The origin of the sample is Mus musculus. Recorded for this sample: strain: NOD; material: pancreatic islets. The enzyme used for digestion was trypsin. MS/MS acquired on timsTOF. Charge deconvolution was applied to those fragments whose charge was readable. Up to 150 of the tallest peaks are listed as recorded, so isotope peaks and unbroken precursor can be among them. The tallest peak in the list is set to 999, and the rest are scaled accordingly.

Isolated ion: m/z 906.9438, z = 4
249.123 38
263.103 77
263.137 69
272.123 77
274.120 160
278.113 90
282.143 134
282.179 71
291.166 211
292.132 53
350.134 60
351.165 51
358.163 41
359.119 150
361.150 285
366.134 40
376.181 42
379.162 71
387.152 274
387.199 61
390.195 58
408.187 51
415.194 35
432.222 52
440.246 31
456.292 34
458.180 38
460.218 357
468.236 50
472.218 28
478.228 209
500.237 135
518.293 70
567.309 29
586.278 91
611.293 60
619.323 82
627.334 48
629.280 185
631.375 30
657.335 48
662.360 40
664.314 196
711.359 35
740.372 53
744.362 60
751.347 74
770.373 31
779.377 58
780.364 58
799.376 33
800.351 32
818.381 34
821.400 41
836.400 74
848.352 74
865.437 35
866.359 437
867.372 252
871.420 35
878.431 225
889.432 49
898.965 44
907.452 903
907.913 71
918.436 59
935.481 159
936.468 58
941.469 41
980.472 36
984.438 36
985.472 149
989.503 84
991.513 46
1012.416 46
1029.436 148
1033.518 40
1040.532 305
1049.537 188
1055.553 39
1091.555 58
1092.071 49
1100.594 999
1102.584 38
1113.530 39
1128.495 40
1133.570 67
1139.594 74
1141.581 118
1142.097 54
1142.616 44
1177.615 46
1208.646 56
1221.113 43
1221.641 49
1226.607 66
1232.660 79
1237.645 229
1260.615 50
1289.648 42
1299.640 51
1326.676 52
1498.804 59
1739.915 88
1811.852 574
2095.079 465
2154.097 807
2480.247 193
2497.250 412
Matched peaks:
internal YV	263.137
internal WS	274.120
b2	278.113
y3	291.166
a3	351.165
internal DLE	358.163
b3-H2O	361.150
b3	379.162
internal TVW	387.199
b4-H2O	460.218
b4	478.228
y5	518.293
y12++	619.323
y6	631.375
b5	664.314
b6	751.347
b7-H2O	848.352
b7	866.359
b8	1029.436
y19-NH3++	1040.532
y11	1100.594
b9	1128.495
y21++	1141.581
y12	1237.645
y25-H2O++	1289.648
y16	1739.915
y20	2154.097
y24-NH3	2480.247
y24	2497.250
Proposed peptide: [Carbamidomethyl]-YGTVWSDYVGGTQGDLEEIFLHPGESVIQVSGK, probability 40%; else something unlisted, probability 60%
Measured neutral mass: 3623.746 Da